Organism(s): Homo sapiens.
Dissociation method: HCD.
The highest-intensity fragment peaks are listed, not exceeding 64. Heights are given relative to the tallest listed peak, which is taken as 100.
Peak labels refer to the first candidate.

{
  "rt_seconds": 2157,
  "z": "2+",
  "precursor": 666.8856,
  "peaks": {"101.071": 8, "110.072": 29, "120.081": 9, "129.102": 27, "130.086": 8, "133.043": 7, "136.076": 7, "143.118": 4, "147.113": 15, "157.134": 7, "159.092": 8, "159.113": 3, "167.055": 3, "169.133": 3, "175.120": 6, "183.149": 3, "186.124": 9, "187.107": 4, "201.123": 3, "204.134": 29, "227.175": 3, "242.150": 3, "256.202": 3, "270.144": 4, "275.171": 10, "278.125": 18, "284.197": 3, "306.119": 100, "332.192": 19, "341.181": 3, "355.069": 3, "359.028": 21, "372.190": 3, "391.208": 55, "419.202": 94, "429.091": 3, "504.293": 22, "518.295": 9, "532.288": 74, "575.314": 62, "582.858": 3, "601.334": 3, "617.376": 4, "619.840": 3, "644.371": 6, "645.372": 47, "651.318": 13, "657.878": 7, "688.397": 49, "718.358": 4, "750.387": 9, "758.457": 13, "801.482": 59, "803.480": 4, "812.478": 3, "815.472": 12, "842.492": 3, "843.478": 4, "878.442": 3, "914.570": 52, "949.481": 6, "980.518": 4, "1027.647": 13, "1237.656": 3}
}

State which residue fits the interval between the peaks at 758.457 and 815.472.
The gap amounts to 57.015; the matching residue is glycine (G) at residue mass 57.021.

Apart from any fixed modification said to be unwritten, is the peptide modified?
Yes. On the peptide: cyclisation to pyroglutamate on the N-terminus.

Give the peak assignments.
147.113 y1 +K
204.134 y2 +G
275.171 y3 +A
332.192 y4 +G
518.295 y6 +VS
575.314 y7 +G
688.397 y8 +I
801.482 y9 +L
914.570 y10 +L
1027.647 y11 +L
582.858 y12²⁺ +H
306.119 b3 +(-17.03)-QGH
419.202 b4 +L
532.288 b5 +L
645.372 b6 +L
758.457 b7 +I
815.472 b8 +G
129.102 y1-H2O
130.086 y1-NH3
186.124 y2-H2O
187.107 y2-NH3
278.125 a3
391.208 a4
504.293 a5
617.376 a6
657.878 precursor-H2O²⁺
227.175 int(LL)
284.197 int(LIG)
101.071 Imm-Q
110.072 Imm-H

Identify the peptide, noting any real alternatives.
1. (-17.03)-QGHLLLIGVSGAGK (confidence 99%)

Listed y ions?
y1, y2, y3, y4, y6, y7, y8, y9, y10, y11 and y12.

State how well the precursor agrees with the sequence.
Calculated m/z 666.8853 implies an error of +0.4 ppm.

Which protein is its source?
Cytoplasmic dynein 1 heavy chain 1 (DYNC1H1, Q14204), residues 2930 to 2943.

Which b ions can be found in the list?
b3, b4, b5, b6, b7 and b8.